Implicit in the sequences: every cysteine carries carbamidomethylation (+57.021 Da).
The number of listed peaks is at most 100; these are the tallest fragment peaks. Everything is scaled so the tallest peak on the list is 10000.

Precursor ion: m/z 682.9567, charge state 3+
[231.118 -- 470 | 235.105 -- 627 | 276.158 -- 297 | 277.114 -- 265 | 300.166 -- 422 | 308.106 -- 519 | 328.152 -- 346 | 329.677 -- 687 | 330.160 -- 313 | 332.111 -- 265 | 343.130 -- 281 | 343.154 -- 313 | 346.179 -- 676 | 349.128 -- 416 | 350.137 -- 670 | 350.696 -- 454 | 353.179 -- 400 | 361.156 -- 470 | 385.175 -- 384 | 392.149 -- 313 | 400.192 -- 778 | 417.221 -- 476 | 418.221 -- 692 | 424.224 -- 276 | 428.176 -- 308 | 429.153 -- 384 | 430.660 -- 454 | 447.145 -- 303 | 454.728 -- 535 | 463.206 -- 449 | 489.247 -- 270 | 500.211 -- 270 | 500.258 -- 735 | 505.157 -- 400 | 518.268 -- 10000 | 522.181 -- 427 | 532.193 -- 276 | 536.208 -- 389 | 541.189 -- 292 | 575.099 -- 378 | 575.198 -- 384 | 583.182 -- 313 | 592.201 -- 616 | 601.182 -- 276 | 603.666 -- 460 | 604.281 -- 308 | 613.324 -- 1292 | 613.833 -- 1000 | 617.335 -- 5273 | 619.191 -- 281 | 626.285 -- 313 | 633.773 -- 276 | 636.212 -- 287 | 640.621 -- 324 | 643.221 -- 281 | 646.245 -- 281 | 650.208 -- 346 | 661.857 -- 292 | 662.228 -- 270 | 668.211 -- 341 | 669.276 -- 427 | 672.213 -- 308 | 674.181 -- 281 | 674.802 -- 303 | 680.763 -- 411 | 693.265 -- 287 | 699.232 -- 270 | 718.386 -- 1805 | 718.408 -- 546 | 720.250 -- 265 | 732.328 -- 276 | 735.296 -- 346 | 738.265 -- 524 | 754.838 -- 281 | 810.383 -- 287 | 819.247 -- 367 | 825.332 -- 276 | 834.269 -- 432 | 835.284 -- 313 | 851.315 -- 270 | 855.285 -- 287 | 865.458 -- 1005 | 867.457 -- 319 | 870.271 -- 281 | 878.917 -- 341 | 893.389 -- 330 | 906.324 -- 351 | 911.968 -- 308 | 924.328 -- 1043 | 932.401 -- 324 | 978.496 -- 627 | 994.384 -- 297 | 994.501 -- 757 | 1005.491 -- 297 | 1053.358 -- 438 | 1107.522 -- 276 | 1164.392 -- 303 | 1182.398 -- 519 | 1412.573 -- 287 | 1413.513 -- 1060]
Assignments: 346.18 y3, 417.22 y4, 518.27 y5, 617.34 y6, 718.39 y7, 865.46 y8, 994.50 y9, 235.11 b2, 350.14 b3, 522.18 b5, 738.27 b7, 924.33 b9, 1053.36 b10, 1182.40 b11, 400.19 y4-17, 500.26 y5-18, 300.17 y6-18^2, 350.70 y7-18^2, 424.22 y8-18^2, 489.25 y9-17^2, 754.84 y14-17^2, 447.15 b4-18, 505.16 b5-17, 720.25 b7-18, 835.28 b8-18, 906.32 b9-18, 1164.39 b11-18, 1413.51 b13-17, 332.11 int. SED
Best match: YADN[Deamidated]GSEDAEEFTVTANGR, 90%
Mods: deamidation on N4
Precursor error: +1.6 ppm
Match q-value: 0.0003
From protein: Beta-barrel porin type 2 (CCNA_00162, A0A0H3C3X1)
Neutral mass: 2045.848 Da

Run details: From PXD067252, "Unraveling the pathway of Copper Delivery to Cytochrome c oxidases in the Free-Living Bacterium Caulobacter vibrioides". The material is from Caulobacter vibrioides NA1000. Conditions of this sample: strain: NA1000; material: whole cells. The proteins underwent trypsin digestion. The instrument was timsTOF Pro.